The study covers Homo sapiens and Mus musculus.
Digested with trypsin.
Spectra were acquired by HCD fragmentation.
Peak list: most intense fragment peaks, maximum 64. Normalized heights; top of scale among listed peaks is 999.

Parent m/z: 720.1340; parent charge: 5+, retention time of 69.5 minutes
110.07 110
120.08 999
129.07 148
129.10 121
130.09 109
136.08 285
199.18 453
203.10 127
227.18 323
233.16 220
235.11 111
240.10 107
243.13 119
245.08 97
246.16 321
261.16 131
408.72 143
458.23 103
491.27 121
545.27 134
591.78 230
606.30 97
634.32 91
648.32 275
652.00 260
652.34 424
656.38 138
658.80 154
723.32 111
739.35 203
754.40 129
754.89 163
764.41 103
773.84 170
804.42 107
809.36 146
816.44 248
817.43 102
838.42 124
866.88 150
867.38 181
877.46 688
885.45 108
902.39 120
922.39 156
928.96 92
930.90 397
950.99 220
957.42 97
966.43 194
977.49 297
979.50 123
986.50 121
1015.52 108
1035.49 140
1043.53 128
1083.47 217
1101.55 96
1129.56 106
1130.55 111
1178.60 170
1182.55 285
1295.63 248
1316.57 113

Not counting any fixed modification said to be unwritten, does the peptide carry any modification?
None to report.

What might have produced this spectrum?
1. FLSEHPGGEEVLLEQAGADATESFEDVGHSPDAR: almost certain, 99%

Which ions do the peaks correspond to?
mz,ion
110.07,imm. H
120.08,imm. F
129.07,AG internal
199.18,LL-CO internal
227.18,LL internal
233.16,a2
235.11,SF internal
243.13,LE internal
245.08,ED internal
246.16,y2
261.16,b2
458.23,y4
545.27,y5
591.78,b11++
648.32,b12++
658.80,y12++
723.32,y13++
739.35,y7
773.84,y14++
809.36,y15++
838.42,y8
866.88,y16++
867.38,y16++ isotope
902.39,y17++
922.39,y18-NH3++
930.90,y18++
957.42,y19-H2O++
966.43,y19++
1083.47,b10
1182.55,b11
1295.63,b12
1316.57,y12

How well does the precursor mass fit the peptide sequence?
The computed m/z is 720.1341; the error is therefore -0.1 ppm.